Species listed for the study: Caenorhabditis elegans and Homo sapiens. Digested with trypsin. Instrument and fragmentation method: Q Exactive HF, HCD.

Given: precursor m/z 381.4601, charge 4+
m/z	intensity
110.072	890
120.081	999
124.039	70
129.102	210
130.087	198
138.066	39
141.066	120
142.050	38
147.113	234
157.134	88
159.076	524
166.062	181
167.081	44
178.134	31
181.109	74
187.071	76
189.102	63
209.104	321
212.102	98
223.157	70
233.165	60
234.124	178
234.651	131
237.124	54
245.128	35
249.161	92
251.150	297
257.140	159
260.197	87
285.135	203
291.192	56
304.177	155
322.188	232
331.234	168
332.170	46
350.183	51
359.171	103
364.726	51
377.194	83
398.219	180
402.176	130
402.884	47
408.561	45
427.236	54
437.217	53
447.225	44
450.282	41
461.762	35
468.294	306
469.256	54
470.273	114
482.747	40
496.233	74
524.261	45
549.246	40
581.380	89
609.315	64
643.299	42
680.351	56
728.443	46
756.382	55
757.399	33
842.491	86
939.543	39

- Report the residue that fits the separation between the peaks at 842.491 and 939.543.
  The spacing comes out at 97.052. That corresponds to proline (P), residue mass 97.053.

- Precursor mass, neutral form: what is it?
  1521.811 Da, where the mass equals 4 times (m/z − 1.00728).

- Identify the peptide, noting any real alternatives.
  DAIHFPNFIHALK
Probability correct: 99%

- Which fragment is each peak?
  [(147.113, "y1"), (260.197, "y2"), (331.234, "y3"), (468.294, "y4"), (234.651, "y4++"), (581.380, "y5"), (291.192, "y5++"), (728.443, "y6"), (364.726, "y6++"), (842.491, "y7"), (939.543, "y8"), (470.273, "y8++"), (408.561, "y10+++"), (187.071, "b2"), (437.217, "b4"), (129.102, "y1-H2O"), (130.087, "y1-NH3"), (450.282, "y4-H2O"), (461.762, "y8-NH3++"), (332.170, "b6-H2O++"), (680.351, "b12-NH3++"), (159.076, "a2"), (181.109, "int. HA-CO"), (209.104, "int. HA"), (212.102, "int. PN"), (223.157, "int. IH-CO"), (245.128, "int. FP"), (251.150, "int. IH"), (257.140, "int. HF-CO"), (285.135, "int. HF"), (322.188, "int. AIH"), (359.171, "int. FPN"), (398.219, "int. IHF"), (469.256, "int. AIHF"), (496.233, "int. HFPN"), (609.315, "int. PNFIH"), (110.072, "imm(H)"), (120.081, "imm(F)")]

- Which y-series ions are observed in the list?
  y1, y2, y3, y4, y5, y6, y7, y8 and y10.

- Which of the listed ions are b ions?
  b2 and b4.

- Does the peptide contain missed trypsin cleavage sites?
  Missed cleavages: none.

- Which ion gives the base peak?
  mz=120.081; ion=imm(F); description=the immonium ion of phenylalanine